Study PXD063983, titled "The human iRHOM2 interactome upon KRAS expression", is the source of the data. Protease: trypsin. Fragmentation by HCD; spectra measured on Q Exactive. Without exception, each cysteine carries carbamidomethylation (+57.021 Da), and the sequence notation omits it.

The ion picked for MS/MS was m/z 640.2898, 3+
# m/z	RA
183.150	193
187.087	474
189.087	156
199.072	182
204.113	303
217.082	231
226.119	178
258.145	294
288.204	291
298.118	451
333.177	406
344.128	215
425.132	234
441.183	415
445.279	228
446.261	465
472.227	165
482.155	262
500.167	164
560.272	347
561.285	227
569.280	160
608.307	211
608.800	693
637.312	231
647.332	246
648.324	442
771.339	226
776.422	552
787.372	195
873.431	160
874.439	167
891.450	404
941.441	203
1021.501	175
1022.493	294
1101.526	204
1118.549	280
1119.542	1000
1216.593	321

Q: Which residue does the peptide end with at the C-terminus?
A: Lysine, i.e. K.

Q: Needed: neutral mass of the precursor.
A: Computed: 1917.848 Da. Method: (m/z − 1.00728) × 3.

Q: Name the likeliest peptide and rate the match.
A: WQDDTGPPMDKSDLGQ[Deamidated]K
Probability: 0.95
Next best: none

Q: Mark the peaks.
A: y3 = 333.177, y4 = 446.261, y5 = 561.285, y6 = 648.324, y7 = 776.422, y8 = 891.450, y9 = 1022.493, y10 = 1119.542, y10++ = 560.272, y11 = 1216.593, y11++ = 608.800, y12++ = 637.312, y2-H2O = 258.145, y8-H2O = 873.431, y10-H2O = 1101.526, b2-NH3 = 298.118, int(DT-CO) = 189.087, int(DT-H2O) = 199.072, int(DT) = 217.082, int(PMD) = 344.128, int(PPMD) = 441.183, int(PMDK) = 472.227, int(PPMDK) = 569.280, y8-H2O isotope = 874.439

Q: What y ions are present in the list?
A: y3, y4, y5, y6, y7, y8, y9, y10, y11 and y12.

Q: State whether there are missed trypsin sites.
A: 1: after K11.

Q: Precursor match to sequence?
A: Against the calculated m/z of 640.2878, the error is +3.2 ppm.

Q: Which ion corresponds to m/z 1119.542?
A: The ion y10 accounts for m/z 1119.542: the last 10 residues (PMDKSDLGQK), charge 1+.